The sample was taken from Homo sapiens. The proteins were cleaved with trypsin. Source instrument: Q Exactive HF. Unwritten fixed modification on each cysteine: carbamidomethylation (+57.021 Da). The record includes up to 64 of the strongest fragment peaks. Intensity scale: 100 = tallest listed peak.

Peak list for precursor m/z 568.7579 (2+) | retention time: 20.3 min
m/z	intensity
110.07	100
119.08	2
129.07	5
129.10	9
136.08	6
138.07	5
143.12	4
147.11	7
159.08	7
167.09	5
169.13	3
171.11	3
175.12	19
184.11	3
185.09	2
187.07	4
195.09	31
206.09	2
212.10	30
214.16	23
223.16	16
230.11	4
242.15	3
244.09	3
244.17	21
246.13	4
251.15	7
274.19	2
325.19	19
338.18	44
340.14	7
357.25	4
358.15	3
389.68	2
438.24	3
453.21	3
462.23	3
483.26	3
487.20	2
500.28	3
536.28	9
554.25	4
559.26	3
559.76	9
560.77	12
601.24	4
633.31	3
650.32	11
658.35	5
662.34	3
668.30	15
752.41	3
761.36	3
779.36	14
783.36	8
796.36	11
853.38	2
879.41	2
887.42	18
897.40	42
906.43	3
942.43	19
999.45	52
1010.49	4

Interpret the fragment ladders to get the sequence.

For the precursor at m/z 568.7579 in charge state 2+, the neutral mass is 1135.501 Da.

For the y series, read from the C-terminus and start from water plus a proton (19.018):
y1 175.12: +156.10 = R
y2 338.18: +163.06 = Y
y4 536.28: +198.10 = tentatively P + T, order unknown
y5 650.32: +114.04 = N
y6 779.36: +129.04 = E
y7 942.43: +163.07 = Y
y8 999.45: +57.02 = G
Final y -> MH+: 137.06 = H

The b-ion series, read from the N-terminus, with a start of 1.007 (one proton):
b2 195.09: +194.08 = tentatively G + H, order unknown
b3 358.15: +163.06 = Y
b4 487.20: +129.05 = E
b5 601.24: +114.04 = N

Partial sequence: HGYEN<198.10>YR.

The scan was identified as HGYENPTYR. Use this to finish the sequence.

198.10: PT, 198.100 by calculation
Its calculated mass is 1135.505 Da, and the precursor gives 1135.501.

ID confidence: 99%
Fragment ions:
110.07 → immonium H
136.08 → immonium Y
167.09 → a(2)
175.12 → y(1)
184.11 → internal NP-CO
195.09 → b(2)
212.10 → internal NP
244.09 → internal EN
338.18 → y(2)
340.14 → b(3)-H2O
358.15 → b(3)
487.20 → b(4)
536.28 → y(4)
559.76 → prec-H2O^2
601.24 → b(5)
633.31 → y(5)-NH3
650.32 → y(5)
761.36 → y(6)-H2O
779.36 → y(6)
942.43 → y(7)
999.45 → y(8)